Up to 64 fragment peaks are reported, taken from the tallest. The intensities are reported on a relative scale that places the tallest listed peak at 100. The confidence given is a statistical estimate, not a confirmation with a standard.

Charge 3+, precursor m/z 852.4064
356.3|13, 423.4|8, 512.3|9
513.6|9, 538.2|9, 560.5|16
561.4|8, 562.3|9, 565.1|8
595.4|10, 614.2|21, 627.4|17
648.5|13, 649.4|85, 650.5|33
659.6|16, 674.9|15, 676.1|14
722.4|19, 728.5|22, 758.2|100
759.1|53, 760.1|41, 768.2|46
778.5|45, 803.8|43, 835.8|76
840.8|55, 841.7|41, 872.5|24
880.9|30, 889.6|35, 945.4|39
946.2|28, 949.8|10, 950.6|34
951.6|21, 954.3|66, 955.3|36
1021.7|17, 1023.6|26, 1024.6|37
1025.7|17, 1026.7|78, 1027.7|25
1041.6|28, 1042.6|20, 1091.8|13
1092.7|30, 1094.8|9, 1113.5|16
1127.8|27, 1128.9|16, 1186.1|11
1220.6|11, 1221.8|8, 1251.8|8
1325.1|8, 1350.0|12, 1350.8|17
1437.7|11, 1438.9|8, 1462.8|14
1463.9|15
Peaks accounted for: 649.4 (y5), 778.5 (y6 +E), 950.6 (y8 +TA), 1021.7 (y9 +A), 1092.7 (y10 +A), 758.2 (y14++), 728.5 (y21+++), 1127.8 (y22++ +A), 1041.6 (b11), 674.9 (b14++ +PPI), 1463.9 (b15 +D), 768.2 (b16++ +A), 803.8 (b17++ +A), 889.6 (b19++ +TA), 954.3 (b20++ +E), 1186.1 (b24++), 1023.6 (b11-H2O), 650.5 (y5 M+1), 951.6 (y8 M+1), 1042.6 (b11 M+1)
Suggested sequence: ETAAAHQASSSPPIDAATAEPYGFR(+10) [90%]
Monoisotopic mass: 2554.1964 Da; Mass error: +0.4 ppm; Matched intensity: 43%; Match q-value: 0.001; Source protein: Microtubule-associated protein 1B (Map1b, P14873); Residues: 1805-1829; Protein's organism: Mus musculus; Observed mass: 2554.197 Da; Order taken from the database: E1-A3, A5-S11, P12-I14, T18-A19, P21-F24

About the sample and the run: Source organism: Mus musculus. Experimental condition: strain: C2; material: myotubes; treatment: electrical pulse stimulation 4 h; time: differentiation day 4; extract: streptavidin pull-down of biotinylated proteins; mixed conditions: BirA* control, BirA*-FLNc d18-21 with biotin, BirA*-FLNc d18-21 without biotin. The proteins underwent trypsin digestion. What were the spectra measured on? LTQ Orbitrap Elite. Low-resolution MS/MS; allow 0.5 m/z on fragment masses.